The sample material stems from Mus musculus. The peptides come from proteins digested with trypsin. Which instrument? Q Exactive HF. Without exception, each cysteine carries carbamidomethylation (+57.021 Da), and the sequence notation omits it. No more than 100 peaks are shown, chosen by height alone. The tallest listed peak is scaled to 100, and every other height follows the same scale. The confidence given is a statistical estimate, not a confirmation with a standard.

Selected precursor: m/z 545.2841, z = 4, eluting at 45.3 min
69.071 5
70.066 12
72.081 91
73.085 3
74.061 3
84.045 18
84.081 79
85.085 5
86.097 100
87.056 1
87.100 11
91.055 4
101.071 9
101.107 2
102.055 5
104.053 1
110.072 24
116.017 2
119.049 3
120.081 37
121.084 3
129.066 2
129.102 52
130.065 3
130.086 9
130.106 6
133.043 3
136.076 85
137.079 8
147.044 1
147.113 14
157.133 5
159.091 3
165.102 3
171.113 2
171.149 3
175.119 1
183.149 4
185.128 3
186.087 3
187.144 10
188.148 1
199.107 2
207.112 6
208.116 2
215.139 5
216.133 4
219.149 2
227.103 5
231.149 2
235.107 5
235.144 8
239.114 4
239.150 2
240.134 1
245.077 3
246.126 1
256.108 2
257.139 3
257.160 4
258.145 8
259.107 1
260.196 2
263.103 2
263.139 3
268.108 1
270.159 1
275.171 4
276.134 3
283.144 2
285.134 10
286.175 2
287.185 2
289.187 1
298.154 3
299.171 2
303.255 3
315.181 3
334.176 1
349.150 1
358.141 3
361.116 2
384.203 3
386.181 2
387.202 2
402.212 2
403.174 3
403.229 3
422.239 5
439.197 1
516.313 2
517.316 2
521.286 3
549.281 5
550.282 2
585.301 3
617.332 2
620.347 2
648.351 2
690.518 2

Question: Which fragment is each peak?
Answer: immonium V (72.081), immonium V isotope (73.085), y1++ (74.061), immonium Q-NH3 (84.045), immonium K-NH3 (84.081), immonium K-NH3 isotope (85.085), immonium L/I (86.097), immonium L/I isotope (87.100), immonium Q (101.071), a1+ (101.107), immonium H (110.072), immonium F (120.081), immonium F isotope (121.084), y1-H2O+ (129.102), y1-NH3+ (130.086), y1-H2O+ isotope (130.106), immonium Y (136.076), immonium Y isotope (137.079), y1+ (147.113), immonium W (159.091), int. LG (171.113), int. GQ (186.087), int. TL-CO (187.144), int. TL-CO isotope (188.148), int. SF-CO (207.112), int. SF-CO isotope (208.116), int. TL (215.139), int. SF (235.107), int. VY-CO (235.144), int. HT (239.114), int. FH-CO (257.139), y2-H2O+ (257.160), y2-NH3+ (258.145), int. VY (263.139), y2+ (275.171), int. FQ (276.134), int. FH (285.134), a2+ (287.185), b2-NH3+ (298.154), int. LGQ (299.171), b2+ (315.181), int. SFV (334.176), int. GQY (349.150), b3-H2O+ (384.203), int. FHT (386.181), b3+ (402.212), y3+ (422.239), int. QYF (439.197), a4+ (521.286), b4+ (549.281), b4+ isotope (550.282), y4+ (585.301), b5+ (648.351)

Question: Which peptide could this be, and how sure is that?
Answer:
* KWSFVYVFHTLGQYFQK - very high

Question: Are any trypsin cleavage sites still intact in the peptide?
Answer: Missed cleavage count: 1; located after K1.

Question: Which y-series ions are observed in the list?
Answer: y1, y2, y3 and y4.

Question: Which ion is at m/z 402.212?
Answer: What appears at m/z 402.212 is b3+, namely the first 3 residues (KWS), charge 1+.